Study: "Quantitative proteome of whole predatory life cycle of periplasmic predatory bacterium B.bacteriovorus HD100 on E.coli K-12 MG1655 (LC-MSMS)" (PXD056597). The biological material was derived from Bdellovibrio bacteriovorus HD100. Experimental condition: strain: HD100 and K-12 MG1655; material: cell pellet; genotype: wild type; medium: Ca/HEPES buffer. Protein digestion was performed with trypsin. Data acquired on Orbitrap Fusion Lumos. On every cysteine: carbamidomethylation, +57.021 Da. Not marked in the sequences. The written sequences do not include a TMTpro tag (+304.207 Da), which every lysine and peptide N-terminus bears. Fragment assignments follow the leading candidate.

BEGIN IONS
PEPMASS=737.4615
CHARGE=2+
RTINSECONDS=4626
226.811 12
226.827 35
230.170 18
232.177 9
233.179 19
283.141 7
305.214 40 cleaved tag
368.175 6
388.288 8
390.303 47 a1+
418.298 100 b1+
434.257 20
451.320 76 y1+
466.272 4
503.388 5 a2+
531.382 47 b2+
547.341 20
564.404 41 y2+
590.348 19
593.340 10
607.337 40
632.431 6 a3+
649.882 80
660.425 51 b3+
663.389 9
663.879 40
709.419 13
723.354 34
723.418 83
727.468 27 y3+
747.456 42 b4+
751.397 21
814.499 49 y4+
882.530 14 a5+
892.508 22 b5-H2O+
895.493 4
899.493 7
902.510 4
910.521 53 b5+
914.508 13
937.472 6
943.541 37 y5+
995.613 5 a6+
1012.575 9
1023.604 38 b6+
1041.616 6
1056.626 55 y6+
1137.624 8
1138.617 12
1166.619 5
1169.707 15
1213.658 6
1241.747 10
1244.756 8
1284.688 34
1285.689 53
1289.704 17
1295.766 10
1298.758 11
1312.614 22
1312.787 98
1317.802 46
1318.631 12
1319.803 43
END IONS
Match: IIESYLK
P(correct): 99%
Close rivals: none close
PTMs: only the fixed ones
Mass error: -1.0 ppm
Intensity explained: 44%
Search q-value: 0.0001
Organism: Bdellovibrio bacteriovorus